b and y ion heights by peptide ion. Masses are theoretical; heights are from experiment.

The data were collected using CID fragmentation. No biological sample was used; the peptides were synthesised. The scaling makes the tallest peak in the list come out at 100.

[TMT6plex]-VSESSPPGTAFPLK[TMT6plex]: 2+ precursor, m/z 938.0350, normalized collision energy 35
-----
329.2386 ... 6 (b1)
376.2757 ... 20 (y1)
416.2707 ... 6 (b2)
489.3598 ... 5 (y2)
545.3132 ... 22 (b3)
578.8500 ... 15 (y9++)
586.4125 ... 64 (y3)
632.3453 ... 21 (b4)
719.3773 ... 71 (b5)
733.4810 ... 26 (y4)
804.5181 ... 13 (y5)
816.4301 ... 4 (b6)
905.5658 ... 10 (y6)
913.4828 ... 4 (b7)
962.5872 ... 11 (y7)
970.5043 ... 3 (b8)
1059.6400 ... 26 (y8)
1071.5520 ... 9 (b9)
1142.5891 ... 17 (b10)
1156.6927 ... 100 (y9)
1243.7247 ... 17 (y10)
1289.6575 ... 42 (b11)
1330.7568 ... 13 (y11)
1386.7102 ... 1 (b12)
1459.7994 ... 3 (y12)
1499.7943 ... 10 (b13)
1546.8314 ... 11 (y13)
-----

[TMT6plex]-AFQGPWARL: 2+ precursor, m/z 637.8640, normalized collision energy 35
-----
273.1634 ... 15 (y4++)
288.2030 ... 4 (y2)
301.2073 ... 33 (b1)
359.2401 ... 6 (y3)
414.2298 ... 1 (y7++)
448.2757 ... 30 (b2)
487.7640 ... 1 (y8++)
545.3195 ... 3 (y4)
572.3167 ... 100 (b8++)
576.3343 ... 73 (b3)
633.3558 ... 5 (b4)
642.3722 ... 6 (y5)
699.3937 ... 45 (y6)
730.4086 ... 6 (b5)
827.4523 ... 28 (y7)
916.4879 ... 35 (b6)
974.5207 ... 54 (y8)
987.5250 ... 31 (b7)
-----

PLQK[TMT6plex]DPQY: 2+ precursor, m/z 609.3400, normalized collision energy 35
-----
182.0812 ... 6 (y1)
211.1441 ... 3 (b2)
310.1397 ... 8 (y2)
339.2027 ... 8 (b3)
348.7339 ... 1 (b4++)
406.2474 ... 6 (b5++)
407.1925 ... 52 (y3)
440.2423 ... 4 (y5++)
454.7738 ... 17 (b6++)
504.2716 ... 17 (y6++)
518.8030 ... 83 (b7++)
522.2195 ... 12 (y4)
560.8137 ... 10 (y7++)
696.4606 ... 13 (b4)
811.4875 ... 100 (b5)
879.4774 ... 9 (y5)
908.5403 ... 8 (b6)
1007.5359 ... 6 (y6)
1036.5989 ... 5 (b7)
-----

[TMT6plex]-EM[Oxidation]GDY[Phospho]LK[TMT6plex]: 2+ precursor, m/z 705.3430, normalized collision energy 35
-----
359.2128 ... 44 (b1)
376.2757 ... 37 (y1)
489.3598 ... 9 (y2)
506.2482 ... 19 (b2)
526.2403 ... 1 (y6++)
563.2697 ... 4 (b3)
678.2966 ... 69 (b4)
732.3895 ... 100 (y3)
847.4164 ... 9 (y4)
904.4379 ... 50 (y5)
921.3263 ... 7 (b5)
1034.4103 ... 24 (b6)
1051.4733 ... 23 (y6)
-----

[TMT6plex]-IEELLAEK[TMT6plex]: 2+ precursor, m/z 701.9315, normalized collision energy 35
-----
343.2543 ... 36 (b1)
376.2757 ... 68 (y1)
472.2969 ... 55 (b2)
505.3183 ... 52 (y2)
576.3555 ... 99 (y3)
601.3395 ... 100 (b3)
689.4395 ... 76 (y4)
714.4235 ... 73 (b4)
802.5236 ... 66 (y5)
827.5076 ... 93 (b5)
898.5447 ... 61 (b6)
931.5662 ... 63 (y6)
1027.5873 ... 65 (b7)
1060.6088 ... 89 (y7)
-----

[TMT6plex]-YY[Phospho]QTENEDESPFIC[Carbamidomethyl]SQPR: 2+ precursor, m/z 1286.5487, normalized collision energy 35
-----
393.2336 ... 2 (b1)
487.2623 ... 2 (y4)
636.2632 ... 3 (b2)
647.2930 ... 9 (y5)
760.3770 ... 5 (y6)
764.3218 ... 5 (b3)
865.3694 ... 2 (b4)
907.4454 ... 3 (y7)
994.4120 ... 7 (b5)
1004.4982 ... 27 (y8)
1090.4355 ... 1 (y17++)
1091.5303 ... 21 (y9)
1108.4550 ... 7 (b6)
1220.5729 ... 43 (y10)
1237.4976 ... 100 (b7)
1335.5997 ... 13 (y11)
1352.5245 ... 32 (b8)
1464.6423 ... 4 (y12)
1481.5671 ... 12 (b9)
1568.5991 ... 5 (b10)
1578.6853 ... 7 (y13)
1707.7279 ... 3 (y14)
1808.7755 ... 4 (y15)
1812.7203 ... 2 (b12)
1925.8043 ... 6 (b13)
1936.8341 ... 1 (y16)
-----

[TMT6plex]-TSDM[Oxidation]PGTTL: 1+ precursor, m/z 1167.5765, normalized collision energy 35
-----
418.2499 ... 4 (b2)
488.2715 ... 5 (y5)
533.2769 ... 100 (b3)
635.3069 ... 5 (y6)
680.3123 ... 32 (b4)
777.3651 ... 1 (b5)
834.3865 ... 4 (b6)
935.4341 ... 17 (b7)
1036.4818 ... 23 (b8)
-----

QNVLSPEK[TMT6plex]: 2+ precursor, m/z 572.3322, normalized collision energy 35
-----
342.1772 ... 13 (b3)
345.2052 ... 4 (y4++)
376.2757 ... 13 (y1)
455.2613 ... 9 (b4)
508.3029 ... 9 (y7++)
542.2933 ... 26 (b5)
602.3711 ... 100 (y3)
689.4031 ... 39 (y4)
802.4872 ... 17 (y5)
-----

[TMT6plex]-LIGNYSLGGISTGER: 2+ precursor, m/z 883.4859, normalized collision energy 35
-----
343.2543 ... 57 (b1)
361.1830 ... 5 (y3)
445.2405 ... 3 (y9++)
456.3383 ... 36 (b2)
462.2307 ... 6 (y4)
513.3598 ... 14 (b3)
549.2627 ... 18 (y5)
627.4027 ... 31 (b4)
662.3468 ... 6 (y6)
719.3682 ... 11 (y7)
776.3897 ... 33 (y8)
790.4661 ... 36 (b5)
889.4738 ... 6 (y9)
976.5058 ... 42 (y10)
990.5822 ... 19 (b7)
1047.6036 ... 16 (b8)
1104.6251 ... 27 (b9)
1139.5691 ... 25 (y11)
1217.7091 ... 31 (b10)
1253.6121 ... 22 (y12)
1304.7412 ... 10 (b11)
1310.6335 ... 100 (y13)
1405.7888 ... 8 (b12)
1423.7175 ... 71 (y14)
1462.8103 ... 2 (b13)
1591.8529 ... 15 (b14)
-----

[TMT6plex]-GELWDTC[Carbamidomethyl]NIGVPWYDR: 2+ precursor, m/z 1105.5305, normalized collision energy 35
-----
416.2343 ... 20 (b2)
453.2092 ... 2 (y3)
529.3184 ... 19 (b3)
560.2827 ... 2 (y9++)
639.2885 ... 3 (y4)
715.3976 ... 16 (b4)
736.3413 ... 89 (y5)
830.4246 ... 100 (b5)
835.4097 ... 14 (y6)
841.3750 ... 3 (y13++)
892.4312 ... 44 (y7)
897.9171 ... 3 (y14++)
931.4723 ... 11 (b6)
962.4384 ... 5 (y15++)
1005.5153 ... 20 (y8)
1091.5029 ... 5 (b7)
1119.5582 ... 6 (y9)
1205.5459 ... 23 (b8)
1279.5889 ... 11 (y10)
1318.6299 ... 27 (b9)
1375.6514 ... 33 (b10)
1380.6365 ... 97 (y11)
1474.7197 ... 72 (b11)
1495.6635 ... 20 (y12)
1681.7428 ... 14 (y13)
1794.8268 ... 5 (y14)
1923.8694 ... 2 (y15)
-----

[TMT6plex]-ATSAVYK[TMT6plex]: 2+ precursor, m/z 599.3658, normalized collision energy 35
-----
301.2073 ... 37 (b1)
355.2259 ... 3 (y4++)
376.2757 ... 65 (y1)
398.7419 ... 1 (y5++)
402.2550 ... 33 (b2)
449.2658 ... 3 (y6++)
489.2870 ... 41 (b3)
539.3391 ... 100 (y2)
560.3242 ... 69 (b4)
638.4075 ... 52 (y3)
659.3926 ... 83 (b5)
709.4446 ... 44 (y4)
796.4766 ... 61 (y5)
822.4559 ... 36 (b6)
897.5243 ... 77 (y6)
-----

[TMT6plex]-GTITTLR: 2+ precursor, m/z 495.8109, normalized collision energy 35
-----
175.1190 ... 56 (y1)
287.1917 ... 6 (b1)
288.2030 ... 8 (y2)
388.2393 ... 21 (b2)
389.2507 ... 10 (y3)
490.2984 ... 13 (y4)
501.3234 ... 26 (b3)
602.3711 ... 44 (b4)
603.3824 ... 24 (y5)
703.4188 ... 100 (b5)
704.4301 ... 42 (y6)
816.5028 ... 56 (b6)
-----

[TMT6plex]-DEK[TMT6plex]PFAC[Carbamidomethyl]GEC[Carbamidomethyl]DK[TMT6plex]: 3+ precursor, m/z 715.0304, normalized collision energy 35
-----
326.1703 ... 2 (y3++)
345.1971 ... 40 (b1)
376.2757 ... 92 (y1)
416.2525 ... 32 (b3++)
464.7788 ... 5 (b4++)
474.2397 ... 30 (b2)
491.3027 ... 21 (y2)
499.2177 ... 5 (y6++)
538.3130 ... 46 (b5++)
573.8316 ... 51 (b6++)
608.2704 ... 18 (y8++)
651.3333 ... 46 (y3)
653.8469 ... 41 (b7++)
656.7968 ... 11 (y9++)
682.3577 ... 31 (b8++)
746.8790 ... 40 (b9++)
780.3759 ... 11 (y4)
826.8943 ... 15 (b10++)
831.4976 ... 18 (b3)
835.4257 ... 65 (y10++)
837.3974 ... 51 (y5)
884.4078 ... 100 (b11++)
899.9470 ... 75 (y11++)
997.4280 ... 33 (y6)
1068.4651 ... 17 (y7)
1075.6188 ... 6 (b5)
1146.6559 ... 8 (b6)
1215.5336 ... 5 (y8)
1306.6865 ... 2 (b7)
1312.5863 ... 33 (y9)
1492.7506 ... 2 (b9)
1767.8082 ... 1 (b11)
-----

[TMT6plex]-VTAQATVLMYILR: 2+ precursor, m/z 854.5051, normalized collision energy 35
-----
329.2386 ... 30 (b1)
401.2871 ... 8 (y3)
430.2863 ... 22 (b2)
501.3234 ... 18 (b3)
564.3504 ... 11 (y4)
604.3470 ... 1 (y10++)
629.3820 ... 41 (b4)
690.3894 ... 3 (y12++)
695.3909 ... 17 (y5)
700.4191 ... 25 (b5)
801.4668 ... 22 (b6)
808.4750 ... 29 (y6)
900.5352 ... 28 (b7)
907.5434 ... 9 (y7)
1008.5911 ... 36 (y8)
1013.6193 ... 37 (b8)
1079.6282 ... 43 (y9)
1144.6598 ... 20 (b9)
1207.6868 ... 36 (y10)
1278.7239 ... 38 (y11)
1307.7230 ... 16 (b10)
1379.7715 ... 100 (y12)
1420.8071 ... 11 (b11)
1533.8912 ... 11 (b12)
-----